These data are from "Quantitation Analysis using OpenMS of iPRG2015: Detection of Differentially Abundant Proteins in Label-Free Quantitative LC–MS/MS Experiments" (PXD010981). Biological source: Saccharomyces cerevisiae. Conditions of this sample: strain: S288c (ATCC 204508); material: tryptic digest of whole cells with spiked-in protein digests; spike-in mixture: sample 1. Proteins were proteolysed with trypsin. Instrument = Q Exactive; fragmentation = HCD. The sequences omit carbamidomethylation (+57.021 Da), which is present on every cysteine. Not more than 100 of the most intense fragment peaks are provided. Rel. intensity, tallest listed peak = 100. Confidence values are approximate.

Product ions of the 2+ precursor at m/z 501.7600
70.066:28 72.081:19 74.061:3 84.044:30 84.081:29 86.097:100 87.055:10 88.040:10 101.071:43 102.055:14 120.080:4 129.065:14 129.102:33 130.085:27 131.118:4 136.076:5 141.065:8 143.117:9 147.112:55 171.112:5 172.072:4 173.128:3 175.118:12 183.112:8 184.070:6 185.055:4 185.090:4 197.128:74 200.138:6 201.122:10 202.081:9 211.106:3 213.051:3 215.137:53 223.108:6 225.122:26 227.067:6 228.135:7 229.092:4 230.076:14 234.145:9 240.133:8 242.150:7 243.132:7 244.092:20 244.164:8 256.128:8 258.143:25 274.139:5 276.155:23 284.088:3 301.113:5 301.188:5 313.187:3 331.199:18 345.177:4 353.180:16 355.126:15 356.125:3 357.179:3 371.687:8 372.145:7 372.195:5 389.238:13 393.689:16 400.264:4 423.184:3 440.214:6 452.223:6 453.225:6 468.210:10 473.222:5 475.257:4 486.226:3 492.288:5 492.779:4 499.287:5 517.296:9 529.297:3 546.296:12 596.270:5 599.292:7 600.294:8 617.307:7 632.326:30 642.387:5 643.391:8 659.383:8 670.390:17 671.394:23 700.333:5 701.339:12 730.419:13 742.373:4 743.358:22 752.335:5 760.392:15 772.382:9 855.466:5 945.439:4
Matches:
1. ELQDQIEK (0.99)
Modifications: none; Elemental formula: C42H71N11O17; Theoretical neutral mass: 1001.5029 Da; Matched intensity: 49%; Bonds covered: 6 of 7; Organism: Saccharomyces cerevisiae; Order not fixed by the main ion series: E1-L2
Peak labels: [(84.044, "imm. E-18"), (84.081, "imm. K-17"), (86.097, "imm. L/I"), (88.040, "imm. D"), (101.071, "imm. Q"), (102.055, "a1"), (129.102, "y1-18"), (130.085, "y1-17"), (147.112, "y1"), (215.137, "a2"), (225.122, "b2-18"), (243.132, "b2"), (258.143, "y2-18"), (276.155, "y2"), (353.180, "b3-18"), (357.179, "LQD internal"), (371.687, "y6-18(2+)"), (389.238, "y3"), (468.210, "b4-18"), (486.226, "b4"), (499.287, "y4-18"), (517.296, "y4"), (596.270, "b5-18"), (632.326, "y5"), (742.373, "y6-18"), (743.358, "y6-17"), (760.392, "y6"), (855.466, "y7-18")]